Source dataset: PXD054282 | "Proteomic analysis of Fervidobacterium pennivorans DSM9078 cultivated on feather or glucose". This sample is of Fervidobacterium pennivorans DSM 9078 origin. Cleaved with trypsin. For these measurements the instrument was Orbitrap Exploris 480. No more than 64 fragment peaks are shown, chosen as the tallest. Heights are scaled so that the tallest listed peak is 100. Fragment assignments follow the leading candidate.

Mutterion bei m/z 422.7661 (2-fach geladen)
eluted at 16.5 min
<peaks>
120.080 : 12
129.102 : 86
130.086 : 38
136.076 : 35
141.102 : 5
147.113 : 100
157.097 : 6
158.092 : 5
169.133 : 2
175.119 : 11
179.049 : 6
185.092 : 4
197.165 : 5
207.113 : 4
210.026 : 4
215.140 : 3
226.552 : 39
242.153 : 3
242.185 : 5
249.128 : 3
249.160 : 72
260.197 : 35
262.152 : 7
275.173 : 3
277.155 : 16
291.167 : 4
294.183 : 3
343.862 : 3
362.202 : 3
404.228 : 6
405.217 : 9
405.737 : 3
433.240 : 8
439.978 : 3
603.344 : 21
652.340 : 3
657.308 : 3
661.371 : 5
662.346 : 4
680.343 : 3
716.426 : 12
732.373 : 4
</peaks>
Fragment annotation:
- y1-H2O+, 129.102
- y1-NH3+, 130.086
- y1+, 147.113
- b2+, 242.185
- y3+, 291.167
- y4+, 362.202
- y5+, 433.240
- y7+, 603.344
- y8+, 716.426
Interpretation: KLGIAAGSK
Assignment confidence: 99%
Alternatives: none found
Formula: C37H69N11O11; Theoretical neutral mass: 843.5178 Da; Cleavages seen: 6 of 8; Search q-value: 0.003; Source protein: tRNA-specific 2-thiouridylase MnmA (mnmA, H9UEZ9); Protein's organism: Fervidobacterium pennivorans; Neutral mass: 843.518 Da